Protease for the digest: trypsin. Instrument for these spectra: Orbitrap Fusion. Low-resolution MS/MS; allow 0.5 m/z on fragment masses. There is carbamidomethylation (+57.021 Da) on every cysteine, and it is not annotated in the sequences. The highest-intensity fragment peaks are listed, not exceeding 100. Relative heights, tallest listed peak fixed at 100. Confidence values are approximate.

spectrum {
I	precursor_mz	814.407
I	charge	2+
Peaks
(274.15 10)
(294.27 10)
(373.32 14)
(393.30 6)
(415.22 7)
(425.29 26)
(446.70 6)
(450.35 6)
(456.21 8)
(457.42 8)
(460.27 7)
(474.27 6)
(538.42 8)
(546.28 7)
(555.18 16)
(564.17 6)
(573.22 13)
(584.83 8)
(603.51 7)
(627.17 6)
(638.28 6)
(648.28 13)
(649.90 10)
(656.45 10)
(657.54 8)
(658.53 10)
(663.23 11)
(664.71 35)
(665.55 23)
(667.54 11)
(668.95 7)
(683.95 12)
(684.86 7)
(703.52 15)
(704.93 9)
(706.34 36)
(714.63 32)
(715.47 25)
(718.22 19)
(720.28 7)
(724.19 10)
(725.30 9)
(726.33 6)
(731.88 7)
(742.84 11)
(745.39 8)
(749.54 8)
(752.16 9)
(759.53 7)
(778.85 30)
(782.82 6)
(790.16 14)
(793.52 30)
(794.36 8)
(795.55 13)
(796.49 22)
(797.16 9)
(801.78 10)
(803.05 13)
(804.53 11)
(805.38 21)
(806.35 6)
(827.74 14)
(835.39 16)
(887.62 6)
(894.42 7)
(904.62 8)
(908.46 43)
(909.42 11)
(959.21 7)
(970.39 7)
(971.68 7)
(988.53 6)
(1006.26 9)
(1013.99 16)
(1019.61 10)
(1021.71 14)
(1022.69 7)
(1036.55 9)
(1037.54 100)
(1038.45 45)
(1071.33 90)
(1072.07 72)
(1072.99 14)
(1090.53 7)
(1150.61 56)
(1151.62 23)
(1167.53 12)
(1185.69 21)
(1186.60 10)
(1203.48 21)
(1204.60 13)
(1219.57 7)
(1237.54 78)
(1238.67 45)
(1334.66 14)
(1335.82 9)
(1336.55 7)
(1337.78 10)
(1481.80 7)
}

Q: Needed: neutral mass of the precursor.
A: 1626.799 Da, which is the difference m/z − 1.00728 multiplied by 2.

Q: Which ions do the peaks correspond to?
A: 274.15 -> b3-H2O, 294.27 -> y2, 373.32 -> b4-H2O, 425.29 -> y3, 450.35 -> a5, 460.27 -> b5-H2O, 538.42 -> y4, 573.22 -> b6-H2O, 668.95 -> y12^2, 706.34 -> y6, 720.28 -> b7, 793.52 -> y7, 794.36 -> y7 M+1, 805.38 -> precursor-H2O^2, 835.39 -> b8, 894.42 -> a9, 908.46 -> y8, 909.42 -> y8 M+1, 1019.61 -> b10, 1037.54 -> y9, 1038.45 -> y9 M+1, 1090.53 -> b11, 1150.61 -> y10, 1151.62 -> y10 M+1, 1185.69 -> b12-H2O, 1186.60 -> b12-H2O M+1, 1203.48 -> b12, 1204.60 -> b12 M+1, 1219.57 -> y11-H2O, 1237.54 -> y11, 1238.67 -> y11 M+1, 1334.66 -> b13, 1335.82 -> b13 M+1, 1336.55 -> y12, 1481.80 -> b14

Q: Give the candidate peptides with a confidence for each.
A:
* FGSVSIEDSPAIMFK [very strong, 99%]

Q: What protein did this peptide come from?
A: phosphoribosylformylglycinamidine synthase (KP509_32G050500, A0A8T2QUX2), residues 1290 to 1304.

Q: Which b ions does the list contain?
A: b7, b8, b10, b11, b12, b13 and b14.

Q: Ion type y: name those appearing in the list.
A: y2, y3, y4, y6, y7, y8, y9, y10, y11 and y12.

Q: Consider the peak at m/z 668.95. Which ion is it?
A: It is y12^2 at m/z 668.95: the last 12 residues (VSIEDSPAIMFK), charge 2+.